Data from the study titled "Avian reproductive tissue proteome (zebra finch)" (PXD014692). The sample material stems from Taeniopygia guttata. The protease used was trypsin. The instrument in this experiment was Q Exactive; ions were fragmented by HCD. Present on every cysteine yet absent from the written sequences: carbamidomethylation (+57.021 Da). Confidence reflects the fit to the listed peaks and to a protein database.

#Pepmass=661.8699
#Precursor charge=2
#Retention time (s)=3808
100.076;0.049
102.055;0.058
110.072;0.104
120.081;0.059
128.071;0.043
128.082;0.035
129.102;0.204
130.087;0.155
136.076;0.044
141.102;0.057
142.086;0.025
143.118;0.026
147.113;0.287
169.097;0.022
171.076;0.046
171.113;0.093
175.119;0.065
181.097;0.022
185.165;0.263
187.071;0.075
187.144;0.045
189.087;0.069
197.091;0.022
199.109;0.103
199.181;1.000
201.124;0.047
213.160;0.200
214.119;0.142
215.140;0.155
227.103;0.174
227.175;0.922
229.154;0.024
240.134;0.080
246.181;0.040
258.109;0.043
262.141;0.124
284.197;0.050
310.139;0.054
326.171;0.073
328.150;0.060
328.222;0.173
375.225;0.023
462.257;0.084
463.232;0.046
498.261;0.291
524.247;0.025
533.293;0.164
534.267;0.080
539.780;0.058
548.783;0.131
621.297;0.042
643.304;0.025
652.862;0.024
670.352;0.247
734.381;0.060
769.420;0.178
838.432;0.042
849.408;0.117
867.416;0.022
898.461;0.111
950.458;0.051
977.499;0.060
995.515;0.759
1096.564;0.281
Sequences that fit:
1) LLTPEVHASLDK (prob. 0.99)
Formula: C59H99N15O19
Calculated monoisotopic mass: 1321.7242 Da
Error: +0.8 ppm
Cleavages seen: 10 of 11
Cleavage: one end was not made by the enzyme
Annotated peaks: 102.055 (immonium E), 110.072 (immonium H), 129.102 (y1-H2O), 130.087 (y1-NH3), 147.113 (y1), 171.113 (int(TP-CO)), 181.097 (int(TP-H2O)), 187.144 (int(LT-CO)), 199.109 (int(TP)), 199.181 (a2), 201.124 (int(SL)), 215.140 (int(LT)), 227.103 (int(PE)), 227.175 (b2), 262.141 (y2), 310.139 (int(TPE-H2O)), 326.171 (int(PEV)), 328.150 (int(TPE)), 328.222 (b3), 375.225 (y3), 462.257 (y4), 463.232 (int(PEVH)), 498.261 (y9 2+), 533.293 (y5), 534.267 (int(PEVHA)), 539.780 (y10-H2O 2+), 548.783 (y10 2+), 621.297 (int(PEVHAS)), 652.862 (parent-H2O 2+), 670.352 (y6), 769.420 (y7), 898.461 (y8), 977.499 (y9-H2O), 995.515 (y9), 1096.564 (y10)